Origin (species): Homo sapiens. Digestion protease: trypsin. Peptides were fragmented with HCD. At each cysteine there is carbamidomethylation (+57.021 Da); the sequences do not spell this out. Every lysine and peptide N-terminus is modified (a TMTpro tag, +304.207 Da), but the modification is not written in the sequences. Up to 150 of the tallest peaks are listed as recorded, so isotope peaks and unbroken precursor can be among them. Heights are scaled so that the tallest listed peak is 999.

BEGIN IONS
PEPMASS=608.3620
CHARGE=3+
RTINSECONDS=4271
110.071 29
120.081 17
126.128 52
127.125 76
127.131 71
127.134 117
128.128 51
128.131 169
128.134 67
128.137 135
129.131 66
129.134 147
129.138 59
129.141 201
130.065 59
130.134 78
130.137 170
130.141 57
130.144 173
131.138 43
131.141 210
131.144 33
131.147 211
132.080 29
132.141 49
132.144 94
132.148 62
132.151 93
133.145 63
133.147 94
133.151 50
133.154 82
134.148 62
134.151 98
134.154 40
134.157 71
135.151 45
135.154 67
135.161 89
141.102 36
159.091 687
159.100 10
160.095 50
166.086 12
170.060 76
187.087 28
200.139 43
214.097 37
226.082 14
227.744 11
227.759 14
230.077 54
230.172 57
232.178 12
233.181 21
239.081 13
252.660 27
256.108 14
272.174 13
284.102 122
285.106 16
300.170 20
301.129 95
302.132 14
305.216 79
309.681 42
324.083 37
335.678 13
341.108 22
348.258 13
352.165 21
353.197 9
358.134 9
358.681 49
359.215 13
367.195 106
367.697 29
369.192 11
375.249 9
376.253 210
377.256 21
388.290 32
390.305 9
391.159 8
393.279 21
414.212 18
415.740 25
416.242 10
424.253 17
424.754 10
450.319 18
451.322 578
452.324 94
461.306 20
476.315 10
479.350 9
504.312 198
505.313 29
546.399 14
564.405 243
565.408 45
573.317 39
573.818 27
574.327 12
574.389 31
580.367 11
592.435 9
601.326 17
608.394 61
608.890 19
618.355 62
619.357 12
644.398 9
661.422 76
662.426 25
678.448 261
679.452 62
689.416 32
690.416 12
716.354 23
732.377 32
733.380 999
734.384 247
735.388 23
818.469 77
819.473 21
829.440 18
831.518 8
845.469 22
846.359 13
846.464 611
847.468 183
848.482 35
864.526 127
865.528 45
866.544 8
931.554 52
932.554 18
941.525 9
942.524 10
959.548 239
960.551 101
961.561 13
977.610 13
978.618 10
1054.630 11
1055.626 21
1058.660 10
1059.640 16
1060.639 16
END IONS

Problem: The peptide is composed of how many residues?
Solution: 10 residues.

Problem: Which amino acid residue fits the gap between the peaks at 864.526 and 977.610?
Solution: Observed difference: 113.084. Matching residue: leucine or isoleucine (L/I). Residue mass: 113.084.

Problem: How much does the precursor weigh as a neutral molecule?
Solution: With 1.00728 as the proton mass, (m/z − 1.00728) × 3 = 1822.064 Da.

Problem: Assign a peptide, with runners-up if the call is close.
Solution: AQNDLIWNIK
How sure: 0.99

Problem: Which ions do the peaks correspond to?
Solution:
126.128 → tag reporter
127.125 → tag reporter
127.131 → tag reporter
127.134 → tag reporter
128.128 → tag reporter
128.131 → tag reporter
128.134 → tag reporter
128.137 → tag reporter
129.131 → tag reporter
129.134 → tag reporter
129.138 → tag reporter
129.141 → tag reporter
130.134 → tag reporter
130.137 → tag reporter
130.141 → tag reporter
130.144 → tag reporter
131.138 → tag reporter
131.141 → tag reporter
131.144 → tag reporter
131.147 → tag reporter
132.141 → tag reporter
132.144 → tag reporter
132.148 → tag reporter
132.151 → tag reporter
133.145 → tag reporter
133.147 → tag reporter
133.151 → tag reporter
133.154 → tag reporter
134.148 → tag reporter
134.151 → tag reporter
134.154 → tag reporter
134.157 → tag reporter
135.151 → tag reporter
135.154 → tag reporter
135.161 → tag reporter
159.091 → W immonium
160.095 → W immonium 13C
230.077 → int ND
272.174 → int IW-CO
300.170 → int IW
301.129 → int WN
302.132 → int WN 13C
305.216 → intact tag
348.258 → a(1)+
358.134 → int QND
376.253 → b(1)+
377.256 → b(1)+ 13C
414.212 → int IWN
424.253 → y(4)-NH3++
424.754 → y(4)-NH3++ 13C
451.322 → y(1)+
452.324 → y(1)+ 13C
476.315 → a(2)+
504.312 → b(2)+
505.313 → b(2)+ 13C
546.399 → y(2)-H2O+
564.405 → y(2)+
565.408 → y(2)+ 13C
601.326 → b(3)-NH3+
618.355 → b(3)+
619.357 → b(3)+ 13C
661.422 → y(3)-NH3+
662.426 → y(3)-NH3+ 13C
678.448 → y(3)+
679.452 → y(3)+ 13C
716.354 → b(4)-NH3+
733.380 → b(4)+
734.384 → b(4)+ 13C
735.388 → b(4)+ 13C2
818.469 → a(5)+
819.473 → a(5)+ 13C
829.440 → b(5)-NH3+
846.464 → b(5)+
847.468 → b(5)+ 13C
864.526 → y(4)+
865.528 → y(4)+ 13C
931.554 → a(6)+
932.554 → a(6)+ 13C
942.524 → b(6)-NH3+
959.548 → b(6)+
960.551 → b(6)+ 13C
961.561 → b(6)+ 13C2
977.610 → y(5)+
978.618 → y(5)+ 13C

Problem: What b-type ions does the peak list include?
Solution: b1, b2, b3, b4, b5 and b6.

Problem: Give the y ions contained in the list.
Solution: y1, y2, y3, y4 and y5.

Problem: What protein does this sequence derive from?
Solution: Poly [ADP-ribose] polymerase 1 (PARP1, P09874), residues 240 to 249.